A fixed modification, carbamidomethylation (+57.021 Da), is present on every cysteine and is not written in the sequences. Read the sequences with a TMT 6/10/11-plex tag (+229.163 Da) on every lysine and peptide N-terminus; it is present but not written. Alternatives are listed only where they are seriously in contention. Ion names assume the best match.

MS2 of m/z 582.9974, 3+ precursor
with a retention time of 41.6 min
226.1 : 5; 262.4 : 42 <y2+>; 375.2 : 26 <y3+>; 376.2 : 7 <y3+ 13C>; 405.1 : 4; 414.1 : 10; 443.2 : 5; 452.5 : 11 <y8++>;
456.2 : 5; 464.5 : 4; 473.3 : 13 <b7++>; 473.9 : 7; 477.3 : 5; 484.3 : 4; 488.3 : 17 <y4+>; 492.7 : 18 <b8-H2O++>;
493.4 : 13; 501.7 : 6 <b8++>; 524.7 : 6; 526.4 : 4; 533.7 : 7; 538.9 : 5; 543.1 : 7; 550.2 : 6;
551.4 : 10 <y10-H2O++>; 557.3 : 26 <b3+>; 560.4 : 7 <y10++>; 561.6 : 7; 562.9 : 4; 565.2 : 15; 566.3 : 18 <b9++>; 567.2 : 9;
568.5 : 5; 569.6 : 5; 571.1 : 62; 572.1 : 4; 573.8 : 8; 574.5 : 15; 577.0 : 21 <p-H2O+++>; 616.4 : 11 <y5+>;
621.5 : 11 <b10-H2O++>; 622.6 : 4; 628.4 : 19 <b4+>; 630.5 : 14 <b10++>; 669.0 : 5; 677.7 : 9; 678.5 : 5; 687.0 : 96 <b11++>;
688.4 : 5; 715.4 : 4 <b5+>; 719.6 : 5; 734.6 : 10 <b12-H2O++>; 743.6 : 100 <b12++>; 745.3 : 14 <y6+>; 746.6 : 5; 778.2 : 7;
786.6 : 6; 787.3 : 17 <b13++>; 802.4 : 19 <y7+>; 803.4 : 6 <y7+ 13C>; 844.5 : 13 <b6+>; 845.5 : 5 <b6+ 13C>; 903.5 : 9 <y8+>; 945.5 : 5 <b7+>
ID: LITASETGEQLISR
P(correct): 0.99
Modified residues: only the fixed ones
Chemical formula: C72[13C]4H132N19[15N]O26
Mass error: -1.3 ppm
Backbone bonds with an ion: 11 of 13
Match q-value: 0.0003
Protein: Tetratricopeptide repeat protein 28 (TTC28, Q96AY4)
Taxon: Homo sapiens
Observed mass: 1745.970 Da

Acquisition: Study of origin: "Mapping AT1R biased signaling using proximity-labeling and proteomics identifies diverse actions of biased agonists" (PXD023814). The sample is from Homo sapiens. Experimental condition: material: cells (streptavidin-enriched proximity-labeled proteins); genotype: doxycycline-inducible AT1R-APEX overexpression; extract: biotin-streptavidin enrichment; method: TMT multiplexed labeling, Orbitrap. enzyme=trypsin. Spectra were acquired by CID fragmentation. Fragments were measured at unit resolution, so match them within 0.5 m/z.